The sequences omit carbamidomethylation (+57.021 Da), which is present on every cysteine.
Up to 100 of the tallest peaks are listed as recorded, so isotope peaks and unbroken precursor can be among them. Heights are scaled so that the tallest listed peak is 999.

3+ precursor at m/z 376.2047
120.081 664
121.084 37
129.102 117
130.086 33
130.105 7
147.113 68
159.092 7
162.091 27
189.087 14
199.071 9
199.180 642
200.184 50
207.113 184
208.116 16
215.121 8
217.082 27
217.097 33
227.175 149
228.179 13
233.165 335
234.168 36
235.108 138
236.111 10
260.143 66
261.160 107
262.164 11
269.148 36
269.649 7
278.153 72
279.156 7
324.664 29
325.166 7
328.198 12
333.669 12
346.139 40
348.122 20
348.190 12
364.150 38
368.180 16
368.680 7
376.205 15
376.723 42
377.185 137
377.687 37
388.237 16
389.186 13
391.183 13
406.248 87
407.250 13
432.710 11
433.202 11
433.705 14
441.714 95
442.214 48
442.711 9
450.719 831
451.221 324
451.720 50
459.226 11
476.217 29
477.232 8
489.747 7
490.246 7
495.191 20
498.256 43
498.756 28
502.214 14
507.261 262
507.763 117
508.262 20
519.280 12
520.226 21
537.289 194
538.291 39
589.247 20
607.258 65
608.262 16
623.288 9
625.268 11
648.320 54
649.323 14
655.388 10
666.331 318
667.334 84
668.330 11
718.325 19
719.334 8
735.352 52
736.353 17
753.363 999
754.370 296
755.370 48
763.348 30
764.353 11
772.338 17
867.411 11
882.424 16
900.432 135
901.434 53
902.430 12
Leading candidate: LLFSEMKMK (0.99)
Modifications: none
Chemical formula: C51H87N11O13S2
Monoisotopic mass: 1125.5926 Da
Precursor mass error: -0.3 ppm
Neutral mass: 1125.592 Da
Peak labels: 120.081: immonium F | 121.084: immonium F M+1 | 129.102: y1-H2O | 130.086: y1-NH3 | 130.105: y1-H2O M+1 | 147.113: y1 | 189.087: internal SE-CO | 199.071: internal SE-H2O | 199.180: a2 | 200.184: a2 M+1 | 207.113: internal FS-CO | 208.116: internal FS-CO M+1 | 217.082: internal SE | 217.097: internal FS-H2O | 227.175: b2 | 228.179: b2 M+1 | 233.165: internal LF-CO | 234.168: internal LF-CO M+1 | 235.108: internal FS | 236.111: internal FS M+1 | 260.143: y2-H2O | 261.160: internal LF | 262.164: internal LF M+1 | 269.148: y4++ | 269.649: y4++ M+1 | 278.153: y2 | 279.156: y2 M+1 | 324.664: y5-H2O++ | 325.166: y5-H2O++ M+1 | 333.669: y5++ | 346.139: internal FSE-H2O | 348.122: internal SEM | 348.190: internal LFS | 364.150: internal FSE | 368.180: y6-H2O++ | 368.680: y6-H2O++ M+1 | 376.205: prec+++ | 388.237: y3-H2O | 389.186: internal EMK | 391.183: internal MKM | 406.248: y3 | 407.250: y3 M+1 | 441.714: y7-H2O++ | 442.214: y7-H2O++ M+1 | 442.711: y7-H2O++ M+2 | 450.719: y7++ | 451.221: y7++ M+1 | 451.720: y7++ M+2 | 476.217: internal SEMK | 477.232: internal LFSE | 495.191: internal FSEM | 498.256: y8-H2O++ | 498.756: y8-H2O++ M+1 | 507.261: y8++ | 507.763: y8++ M+1 | 508.262: y8++ M+2 | 519.280: y4-H2O | 520.226: internal EMKM | 537.289: y4 | 538.291: y4 M+1 | 648.320: y5-H2O | 649.323: y5-H2O M+1 | 666.331: y5 | 667.334: y5 M+1 | 735.352: y6-H2O | 736.353: y6-H2O M+1 | 753.363: y6 | 754.370: y6 M+1 | 755.370: y6 M+2 | 882.424: y7-H2O | 900.432: y7 | 901.434: y7 M+1 | 902.430: y7 M+2

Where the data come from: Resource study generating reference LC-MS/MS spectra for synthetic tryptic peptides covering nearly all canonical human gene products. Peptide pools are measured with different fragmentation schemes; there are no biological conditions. Experimental condition: run type: standard. Ions fragmented via HCD. These are synthetic peptides, not a digest.